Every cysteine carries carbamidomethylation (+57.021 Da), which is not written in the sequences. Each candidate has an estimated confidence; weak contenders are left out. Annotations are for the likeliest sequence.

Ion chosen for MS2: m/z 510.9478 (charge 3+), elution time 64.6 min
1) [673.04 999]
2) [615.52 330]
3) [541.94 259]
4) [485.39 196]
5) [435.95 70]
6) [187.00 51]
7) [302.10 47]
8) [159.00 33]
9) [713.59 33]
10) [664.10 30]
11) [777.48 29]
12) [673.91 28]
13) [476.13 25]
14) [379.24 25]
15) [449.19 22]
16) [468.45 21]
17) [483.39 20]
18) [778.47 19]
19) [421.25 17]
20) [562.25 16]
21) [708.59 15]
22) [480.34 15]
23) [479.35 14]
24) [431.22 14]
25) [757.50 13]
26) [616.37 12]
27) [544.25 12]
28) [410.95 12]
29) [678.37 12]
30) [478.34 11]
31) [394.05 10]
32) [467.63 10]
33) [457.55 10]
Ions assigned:
y12^2 673.04
y11^2 615.52
y10^2 541.94
y9^2 485.39
y8^2 435.95
b2 187.00
b3 302.10
a2 159.00
y12-H2O^2 664.10
b4 449.19
Top hit: DADFIVITAGRPQK [high]
Elemental formula: C68H111N19O21 | Monoisotopic mass: 1529.8202 Da | Precursor mass error: +0.9 ppm | Share of listed intensity explained: 84% | Cleavages seen: 5 of 13 | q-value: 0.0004 | From protein: L-lactate dehydrogenase (ldh, P0C0J2) | Position in protein: 71-84 | Order taken from the database: D1-A2, I7-K14

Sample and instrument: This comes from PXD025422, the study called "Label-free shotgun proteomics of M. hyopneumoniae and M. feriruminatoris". Organisms in this study: Mesomycoplasma hyopneumoniae 232 and Mycoplasma feriruminatoris. Sample details: strain: 232; material: cells; medium: Hayflick medium without glucose with 0.5% sodium pyruvate; time: 48 h growth. Enzyme used for proteolysis: trypsin. Setup: LTQ Orbitrap Velos, CID. Fragment m/z values are accurate only to about 0.5.